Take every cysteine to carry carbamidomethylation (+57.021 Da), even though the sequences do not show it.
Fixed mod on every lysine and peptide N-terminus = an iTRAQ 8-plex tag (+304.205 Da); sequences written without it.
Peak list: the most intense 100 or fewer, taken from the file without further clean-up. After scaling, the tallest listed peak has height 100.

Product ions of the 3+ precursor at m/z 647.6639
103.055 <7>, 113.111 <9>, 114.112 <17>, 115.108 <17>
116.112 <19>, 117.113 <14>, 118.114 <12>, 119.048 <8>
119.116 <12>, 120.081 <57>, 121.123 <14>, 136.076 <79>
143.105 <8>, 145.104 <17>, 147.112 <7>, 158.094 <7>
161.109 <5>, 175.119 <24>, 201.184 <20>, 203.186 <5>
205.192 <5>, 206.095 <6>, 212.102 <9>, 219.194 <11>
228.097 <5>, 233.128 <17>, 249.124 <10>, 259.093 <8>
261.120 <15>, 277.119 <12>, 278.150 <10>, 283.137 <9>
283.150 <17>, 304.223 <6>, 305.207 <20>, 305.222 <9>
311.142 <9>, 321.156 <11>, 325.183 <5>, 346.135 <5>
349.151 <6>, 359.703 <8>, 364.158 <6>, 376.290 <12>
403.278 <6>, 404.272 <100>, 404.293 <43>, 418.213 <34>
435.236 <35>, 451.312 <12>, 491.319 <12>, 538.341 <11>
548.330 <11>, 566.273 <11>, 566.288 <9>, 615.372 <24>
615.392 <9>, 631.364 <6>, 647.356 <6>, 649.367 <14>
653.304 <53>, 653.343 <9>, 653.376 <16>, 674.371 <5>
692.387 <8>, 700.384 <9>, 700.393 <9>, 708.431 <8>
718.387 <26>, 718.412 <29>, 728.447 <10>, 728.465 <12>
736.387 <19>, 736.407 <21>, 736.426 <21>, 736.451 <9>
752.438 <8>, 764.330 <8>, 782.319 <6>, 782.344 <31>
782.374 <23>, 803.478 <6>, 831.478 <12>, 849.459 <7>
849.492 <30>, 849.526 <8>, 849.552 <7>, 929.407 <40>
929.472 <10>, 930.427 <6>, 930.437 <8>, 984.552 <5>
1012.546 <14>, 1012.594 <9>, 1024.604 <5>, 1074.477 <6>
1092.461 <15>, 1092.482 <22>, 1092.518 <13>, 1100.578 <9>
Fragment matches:
ion	m/z
y1 +R	175.12
y3 +PY	435.24
y4 +M	566.27
y5 +S	653.30
y6 +E	782.34
y7 +F	929.41
y8 +Y	1092.48
b1 +V	404.27
b2 +S	491.32
b3 +G	548.33
b4 +T	649.37
b5 +S	736.41
b6 +I	849.49
b7 +Y	1012.55
y1-NH3	158.09
y2-NH3	321.16
y3-NH3	418.21
y6-H2O	764.33
y8-H2O	1074.48
b4-H2O	631.36
b5-H2O	718.41
b6-H2O	831.48
a1	376.29
immonium Y	136.08
reporter ion	113.11
reporter ion	114.11
reporter ion	115.11
reporter ion	116.11
reporter ion	117.11
reporter ion	118.11
reporter ion	119.12
reporter ion	121.12
Candidate sequences:
1. VSGTSIYFESMPYR - 99%
Modifications: only the fixed ones | Elemental formula: C81[13C]7H133N20[15N]O26S | Mass error: +2.2 ppm | Explained intensity: 49% | Bond coverage: 12 of 13 | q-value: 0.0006 | Order taken from the database: P12-Y13
Likely interfering peptide: VPNLIGGSFVDSK [z=3] - y1 451.31, b3 615.37, y3 653.38, y4 752.44, y8 1100.58

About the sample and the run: Species of origin: Arachis hypogaea. The protease used was trypsin. Spectrometer: TripleTOF 5600.